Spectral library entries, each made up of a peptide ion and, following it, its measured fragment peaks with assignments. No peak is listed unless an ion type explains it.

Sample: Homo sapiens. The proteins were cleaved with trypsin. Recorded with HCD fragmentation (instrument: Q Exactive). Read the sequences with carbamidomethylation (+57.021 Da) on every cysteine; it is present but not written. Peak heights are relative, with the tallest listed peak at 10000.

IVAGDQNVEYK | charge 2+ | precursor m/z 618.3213
185.165 10000 (a2)
1023.476 5825 (y9)
129.103 4600 (y1-18)
213.160 4583 (b2)
952.439 2059 (y8)
136.076 1423 (immonium Y)
147.113 1059 (y1)
310.177 1048 (y2)
101.072 927 (immonium Q)
439.221 895 (y3)
1122.539 685 (y10)
130.087 674 (y1-17)
243.109 653 (internal QN)
421.208 617 (y3-18)
171.113 578 (internal VA)
102.056 552 (immonium E)
503.234 515 (y9-18^2)
538.288 513 (y4)
143.118 491 (internal VA-28)
895.424 471 (y7)
244.093 435 (internal DQ)
Estimated confidence: 99%

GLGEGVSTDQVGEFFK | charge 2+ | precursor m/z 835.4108
1157.550 10000 (y10)
627.314 4907 (y5)
187.072 3987 (internal GE)
143.118 3948 (a2)
129.103 3943 (y1-18)
244.093 3892 (internal DQ)
120.081 3403 (immonium F)
171.113 3262 (b2)
1313.637 3162 (y12)
228.135 3159 (b3)
441.251 2549 (y3)
495.258 2236 (b6-18)
485.275 2197 (a6)
294.181 2164 (y2)
1070.509 2086 (y9)
726.380 2019 (y6)
147.113 2008 (y1)
969.470 1794 (y8)
329.182 1484 (a4)
357.179 1385 (b4)
854.443 1227 (y7)
130.086 1126 (y1-17)
101.071 978 (immonium Q)
343.161 901 (internal DQV)
102.055 876 (immonium E)
159.077 809 (internal GE-28)
513.268 740 (b6)
1256.617 714 (y11)
414.196 669 (b5)
339.167 653 (b4-18)
157.097 610 (internal GV)
396.190 586 (b5-18)
Estimated confidence: 99%